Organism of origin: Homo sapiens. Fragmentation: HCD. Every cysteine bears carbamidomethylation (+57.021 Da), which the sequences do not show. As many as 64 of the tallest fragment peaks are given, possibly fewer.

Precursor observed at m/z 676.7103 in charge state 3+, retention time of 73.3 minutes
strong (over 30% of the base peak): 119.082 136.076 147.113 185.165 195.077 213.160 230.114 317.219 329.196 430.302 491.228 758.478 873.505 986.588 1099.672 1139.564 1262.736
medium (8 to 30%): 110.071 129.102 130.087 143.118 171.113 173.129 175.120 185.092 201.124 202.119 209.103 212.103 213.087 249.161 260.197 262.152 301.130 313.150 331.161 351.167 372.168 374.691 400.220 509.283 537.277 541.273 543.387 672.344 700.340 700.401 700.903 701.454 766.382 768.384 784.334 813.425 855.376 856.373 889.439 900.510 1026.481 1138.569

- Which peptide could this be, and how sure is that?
  TQTVQAHYILN[+0.9840]GGTLLGLK [high]

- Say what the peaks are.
  147.11 is y1; 260.20 is y2; 317.22 is y3; 430.30 is y4; 543.39 is y5; 701.45 is y7; 758.48 is y8; 873.51 is y9; 986.59 is y10; 1099.67 is y11; 1262.74 is y12; 700.40 is y13 2+; 230.11 is b2; 331.16 is b3; 766.38 is b7; 129.10 is y1-H2O; 130.09 is y1-NH3; 212.10 is b2-H2O; 213.09 is b2-NH3; 313.15 is b3-H2O; 374.69 is b7-H2O 2+; 202.12 is a2; 143.12 is int. LG-CO; 171.11 is int. LG; 173.13 is int. TV-CO; 201.12 is int. TV; 209.10 is int. AH; 301.13 is int. HY; 372.17 is int. AHY; 400.22 is int. TVQA; 110.07 is imm(H); 136.08 is imm(Y); 700.90 is y13 2+ M+1

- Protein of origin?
  Alpha-2-macroglobulin (A2M, P01023), residues 473 to 491.

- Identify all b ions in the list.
  b2, b3 and b7.

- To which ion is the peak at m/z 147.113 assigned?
  At m/z 147.113: y1, corresponding to the last residue (K), charge 1+.